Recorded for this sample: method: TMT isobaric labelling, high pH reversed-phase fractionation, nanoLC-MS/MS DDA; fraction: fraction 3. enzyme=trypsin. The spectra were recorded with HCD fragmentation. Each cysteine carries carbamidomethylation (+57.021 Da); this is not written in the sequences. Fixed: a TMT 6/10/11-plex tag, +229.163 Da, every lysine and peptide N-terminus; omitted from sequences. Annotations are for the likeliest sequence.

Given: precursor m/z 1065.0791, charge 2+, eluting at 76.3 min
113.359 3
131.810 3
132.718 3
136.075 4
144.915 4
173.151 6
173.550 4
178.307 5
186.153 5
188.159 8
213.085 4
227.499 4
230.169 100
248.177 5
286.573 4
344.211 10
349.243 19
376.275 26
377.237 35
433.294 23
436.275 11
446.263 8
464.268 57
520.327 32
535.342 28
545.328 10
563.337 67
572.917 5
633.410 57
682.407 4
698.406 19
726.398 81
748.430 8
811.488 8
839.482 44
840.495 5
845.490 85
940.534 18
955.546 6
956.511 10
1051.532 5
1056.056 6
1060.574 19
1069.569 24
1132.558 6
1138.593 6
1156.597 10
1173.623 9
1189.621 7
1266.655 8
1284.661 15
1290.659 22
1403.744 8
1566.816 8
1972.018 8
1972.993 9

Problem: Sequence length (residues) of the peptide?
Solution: Residue count: 15.

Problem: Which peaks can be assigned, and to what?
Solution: 376.275 is y1 | 433.294 is y2 | 520.327 is y3 | 633.410 is y4 | 748.430 is y5 | 845.490 is y6 | 1060.574 is y8 | 1189.621 is y9 | 1290.659 is y10 | 1403.744 is y11 | 1566.816 is y12 | 377.237 is b1 | 464.268 is b2 | 563.337 is b3 | 726.398 is b4 | 839.482 is b5 | 940.534 is b6 | 1069.569 is b7 | 1156.597 is b8 | 1284.661 is b9 | 955.546 is y7-H2O | 956.511 is y7-NH3 | 446.263 is b2-H2O | 545.328 is b3-H2O | 1138.593 is b8-H2O | 1266.655 is b9-H2O | 349.243 is a1 | 436.275 is a2 | 535.342 is a3 | 698.406 is a4 | 811.488 is a5 | 1056.056 is p-H2O^2 | 213.085 is PD internal | 136.075 is imm. Y | 230.169 is whole tag

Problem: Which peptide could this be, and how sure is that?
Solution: FSVYITESQPDLSGK
Chance of being right: 0.99
Other possibilities: n/a